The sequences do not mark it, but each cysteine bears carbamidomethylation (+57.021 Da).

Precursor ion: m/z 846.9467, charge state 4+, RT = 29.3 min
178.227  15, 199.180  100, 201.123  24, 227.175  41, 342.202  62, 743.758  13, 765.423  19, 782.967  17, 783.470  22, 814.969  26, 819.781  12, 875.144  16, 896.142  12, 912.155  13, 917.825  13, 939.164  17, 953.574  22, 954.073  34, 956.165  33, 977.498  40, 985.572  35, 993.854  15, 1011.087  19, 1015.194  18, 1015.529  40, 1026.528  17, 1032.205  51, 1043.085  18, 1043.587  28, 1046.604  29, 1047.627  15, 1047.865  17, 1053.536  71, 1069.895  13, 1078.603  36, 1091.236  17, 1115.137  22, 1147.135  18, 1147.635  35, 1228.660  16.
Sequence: LLDIDETEYHADGGKVPIKWM[+15.9949]ALESILRR
Posterior probability: 90%
Modified residues: oxidation on M21 | Elemental formula: C151H242N40O46S | Mass error: +0.9 ppm | Cleavages seen: 12 of 28 | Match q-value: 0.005 | From protein: Receptor tyrosine-protein kinase erbB-2 (ERBB2, P04626) | Species: Homo sapiens | Order not fixed by the main ion series: T7-E8, G13-V16, P17-R29
Fragment assignments:
199.18  a2
1053.54  y27³⁺
342.20  b3
227.18  b2
1015.53  y26³⁺ isotope
977.50  y25³⁺
1078.60  y19²⁺
1147.64  y20²⁺ isotope
985.57  y17²⁺
954.07  y17-CH4SO²⁺ isotope
1046.60  y19-CH4SO²⁺
1043.59  y18²⁺ isotope
814.97  y13²⁺
201.12  int. SI
783.47  y13-CH4SO²⁺ isotope
953.57  y17-CH4SO²⁺
1115.14  y20-CH4SO²⁺
1011.09  y18-CH4SO²⁺
1147.14  y20²⁺
1043.09  y18²⁺
1015.19  y26³⁺
939.16  y24³⁺
1091.24  y28³⁺
782.97  y13-CH4SO²⁺
1228.66  y21²⁺
896.14  y23³⁺

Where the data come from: Taxon: Homo sapiens. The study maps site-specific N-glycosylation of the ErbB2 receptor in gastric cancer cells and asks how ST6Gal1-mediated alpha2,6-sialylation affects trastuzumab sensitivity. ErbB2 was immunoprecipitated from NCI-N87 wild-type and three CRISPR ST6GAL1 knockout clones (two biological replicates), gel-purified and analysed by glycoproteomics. Recorded for this sample: material: ErbB2 immunoprecipitate, gel band. The peptides come from proteins digested with trypsin. MS2 spectra: HCD, acquired on Orbitrap Fusion.